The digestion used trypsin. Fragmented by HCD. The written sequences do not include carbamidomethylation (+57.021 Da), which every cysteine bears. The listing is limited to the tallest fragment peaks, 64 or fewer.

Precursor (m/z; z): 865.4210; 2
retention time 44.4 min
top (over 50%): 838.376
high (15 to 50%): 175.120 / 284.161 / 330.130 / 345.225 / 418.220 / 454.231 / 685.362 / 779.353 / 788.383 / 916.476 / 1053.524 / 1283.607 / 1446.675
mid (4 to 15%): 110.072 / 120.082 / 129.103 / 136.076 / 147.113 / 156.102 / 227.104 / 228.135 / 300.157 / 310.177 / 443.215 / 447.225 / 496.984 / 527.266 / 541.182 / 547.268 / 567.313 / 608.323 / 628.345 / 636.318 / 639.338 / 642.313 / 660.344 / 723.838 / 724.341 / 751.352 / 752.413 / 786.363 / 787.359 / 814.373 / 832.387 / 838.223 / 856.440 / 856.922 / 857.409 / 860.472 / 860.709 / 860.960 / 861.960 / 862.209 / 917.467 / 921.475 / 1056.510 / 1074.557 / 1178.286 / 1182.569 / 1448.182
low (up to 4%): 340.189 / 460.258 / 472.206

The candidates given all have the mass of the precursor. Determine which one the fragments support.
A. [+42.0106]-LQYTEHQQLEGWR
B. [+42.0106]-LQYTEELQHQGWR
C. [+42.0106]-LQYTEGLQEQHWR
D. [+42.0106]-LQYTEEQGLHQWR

Select A ([+42.0106]-LQYTEHQQLEGWR). Looking at matched b and y ions, we get 16 for A, 12 for B, 11 for C and 11 for D.

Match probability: 0.99
Peaks accounted for: {"imm H": 110.072, "imm Y": 136.076, "b_1": 156.102, "y_1": 175.120, "b_2": 284.161, "internal LEG": 300.157, "y_3": 418.220, "b_3": 447.225, "y_8^2": 527.266, "y_4": 547.268, "y_10^2": 642.313, "y_5": 660.344, "y_11^2": 723.838, "y_11^2 iso1": 724.341, "y_12-17^2": 779.353, "b_6": 814.373, "y_7": 916.476, "y_8": 1053.524, "y_9": 1182.569, "y_10": 1283.607, "y_11": 1446.675}